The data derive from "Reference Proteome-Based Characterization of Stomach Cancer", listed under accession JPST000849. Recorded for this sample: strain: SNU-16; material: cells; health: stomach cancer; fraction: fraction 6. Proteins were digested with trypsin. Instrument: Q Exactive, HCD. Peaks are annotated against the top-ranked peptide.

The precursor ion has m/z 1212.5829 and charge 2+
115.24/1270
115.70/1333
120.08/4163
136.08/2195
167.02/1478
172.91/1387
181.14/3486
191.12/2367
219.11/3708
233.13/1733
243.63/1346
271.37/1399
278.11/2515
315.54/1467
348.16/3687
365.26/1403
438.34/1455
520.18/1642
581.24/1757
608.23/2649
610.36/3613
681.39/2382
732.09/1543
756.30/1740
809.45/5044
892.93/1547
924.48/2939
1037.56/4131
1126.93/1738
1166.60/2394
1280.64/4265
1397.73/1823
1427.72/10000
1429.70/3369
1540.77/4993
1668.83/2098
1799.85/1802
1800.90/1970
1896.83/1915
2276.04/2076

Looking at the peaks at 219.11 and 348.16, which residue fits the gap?
The difference is 129.05, which corresponds to glutamate (E), residue mass 129.04.

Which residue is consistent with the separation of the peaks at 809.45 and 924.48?
Measured gap 115.03 versus residue mass 115.03: a match to aspartate (D).

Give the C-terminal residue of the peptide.
That is arginine (R).

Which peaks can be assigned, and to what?
120.08 = F immonium, 136.08 = Y immonium, 181.14 = y1, 191.12 = a2, 219.11 = b2, 278.11 = YN internal, 348.16 = b3, 365.26 = y3, 608.23 = b5-NH3, 610.36 = y6, 681.39 = y7, 756.30 = b6, 809.45 = y8, 924.48 = y9, 1037.56 = y10, 1166.60 = y11, 1280.64 = y12, 1427.72 = y13, 1540.77 = y14, 1668.83 = y15

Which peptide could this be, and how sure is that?
AFEYNMQIFNELDQAGSTLAR[Label:13C(6)]
How sure: 99%